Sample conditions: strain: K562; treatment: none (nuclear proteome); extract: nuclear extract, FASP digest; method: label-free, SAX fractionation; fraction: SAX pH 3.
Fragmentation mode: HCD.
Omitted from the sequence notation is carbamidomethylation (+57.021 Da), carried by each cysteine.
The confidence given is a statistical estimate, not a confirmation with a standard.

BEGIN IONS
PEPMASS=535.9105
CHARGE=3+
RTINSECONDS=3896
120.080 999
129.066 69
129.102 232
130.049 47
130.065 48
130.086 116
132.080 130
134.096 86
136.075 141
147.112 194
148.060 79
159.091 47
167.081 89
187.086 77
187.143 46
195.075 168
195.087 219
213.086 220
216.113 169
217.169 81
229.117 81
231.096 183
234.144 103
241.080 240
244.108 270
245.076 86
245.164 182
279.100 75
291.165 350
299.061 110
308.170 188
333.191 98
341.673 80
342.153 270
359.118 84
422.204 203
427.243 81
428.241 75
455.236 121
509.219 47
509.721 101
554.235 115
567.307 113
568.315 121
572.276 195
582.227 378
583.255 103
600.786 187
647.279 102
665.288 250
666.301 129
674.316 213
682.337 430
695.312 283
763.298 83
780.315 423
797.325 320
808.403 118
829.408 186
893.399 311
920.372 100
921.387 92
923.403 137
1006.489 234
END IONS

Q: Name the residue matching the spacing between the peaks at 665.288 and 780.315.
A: The distance between the peaks is 115.027, which fits the residue mass of aspartate (D), 115.027.

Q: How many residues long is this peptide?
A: It contains 14 residues.

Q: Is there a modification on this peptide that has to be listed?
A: None.

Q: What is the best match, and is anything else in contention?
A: EEFGHLLDENMGSK
Estimated confidence: 99%
Other possibilities: -

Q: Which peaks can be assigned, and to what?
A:
immonium F	120.080
y1-H2O	129.102
y1-NH3	130.086
y1	147.112
internal-GH	195.087
internal-LD	229.117
a2	231.096
y2	234.144
b2-H2O	241.080
internal-DE	245.076
y3	291.165
internal-GHL	308.170
internal-FGH	342.153
internal-DEN	359.118
y4	422.204
internal-FGHL	455.236
y10++	572.276
b5-H2O	582.227
y11++	600.786
y6-H2O	647.279
y6	665.288
y12++	674.316
b6-H2O	695.312
y7	780.315
b7-H2O	808.403
y8	893.399
y9	1006.489

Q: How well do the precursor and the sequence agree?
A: We calculate m/z 535.9120, so the error is -2.7 ppm.

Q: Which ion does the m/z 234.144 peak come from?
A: The signal at m/z 234.144 corresponds to y2, namely the last 2 residues (SK), charge 1+.

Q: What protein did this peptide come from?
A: CCAAT/enhancer-binding protein zeta (CEBPZ, Q03701), residues 980 to 993.

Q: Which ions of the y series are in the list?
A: y1, y2, y3, y4, y6, y7, y8, y9, y10, y11 and y12.